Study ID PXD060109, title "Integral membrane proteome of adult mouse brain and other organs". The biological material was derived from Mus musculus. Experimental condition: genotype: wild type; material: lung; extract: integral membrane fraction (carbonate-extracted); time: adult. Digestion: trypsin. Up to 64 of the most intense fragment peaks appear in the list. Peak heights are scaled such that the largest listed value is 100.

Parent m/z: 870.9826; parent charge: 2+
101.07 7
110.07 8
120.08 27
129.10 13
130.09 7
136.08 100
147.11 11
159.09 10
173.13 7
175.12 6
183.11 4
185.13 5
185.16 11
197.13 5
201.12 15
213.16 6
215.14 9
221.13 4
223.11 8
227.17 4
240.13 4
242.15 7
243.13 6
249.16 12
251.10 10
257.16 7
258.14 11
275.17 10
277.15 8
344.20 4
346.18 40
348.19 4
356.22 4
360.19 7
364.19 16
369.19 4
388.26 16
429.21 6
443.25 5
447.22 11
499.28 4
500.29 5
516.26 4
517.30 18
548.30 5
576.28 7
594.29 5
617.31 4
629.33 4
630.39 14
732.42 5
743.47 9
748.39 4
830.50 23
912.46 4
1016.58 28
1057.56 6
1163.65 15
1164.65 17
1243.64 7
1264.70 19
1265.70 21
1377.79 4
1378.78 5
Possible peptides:
1. LSYLTFWSLLELQK (prob. 99%)
Modified residues: none; Formula: C85H129N17O22; Precursor mass error: +0.5 ppm; Share of listed intensity explained: 81%; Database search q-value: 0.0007; Protein's organism: Mus musculus; Neutral mass: 1739.951 Da; Termini: one end was not made by the enzyme; Order not fixed by the main ion series: L1-S2
Labelled peaks:
101.07 7 immonium Q
110.07 8 ?
120.08 27 immonium F
129.10 13 y_1-H2O
130.09 7 y_1-NH3
136.08 100 immonium Y
147.11 11 y_1
159.09 10 immonium W
173.13 7 a_2
175.12 6 ?
183.11 4 b_2-H2O
185.13 5 ?
185.16 11 ?
197.13 5 internal LT-H2O
201.12 15 b_2
213.16 6 ?
215.14 9 internal LT
221.13 4 ?
223.11 8 internal SY-CO
227.17 4 internal LL
240.13 4 ?
242.15 7 internal LQ
243.13 6 internal LE
249.16 12 internal YL-CO
251.10 10 internal SY
257.16 7 y_2-H2O
258.14 11 y_2-NH3
275.17 10 y_2
277.15 8 internal YL
344.20 4 ?
346.18 40 b_3-H2O
348.19 4 ?
356.22 4 internal LLE
360.19 7 ?
364.19 16 b_3
369.19 4 ?
388.26 16 y_3
429.21 6 ?
443.25 5 internal SLLE
447.22 11 ?
499.28 4 y_4-H2O
500.29 5 internal WSLL
516.26 4 ?
517.30 18 y_4
548.30 5 ?
576.28 7 ?
594.29 5 ?
617.31 4 ?
629.33 4 ?
630.39 14 y_5
732.42 5 ?
743.47 9 y_6
748.39 4 ?
830.50 23 y_7
912.46 4 ?
1016.58 28 y_8
1057.56 6 ?
1163.65 15 y_9
1164.65 17 y_9 isotope
1243.64 7 ?
1264.70 19 y_10
1265.70 21 y_10 isotope
1377.79 4 y_11
1378.78 5 y_11 isotope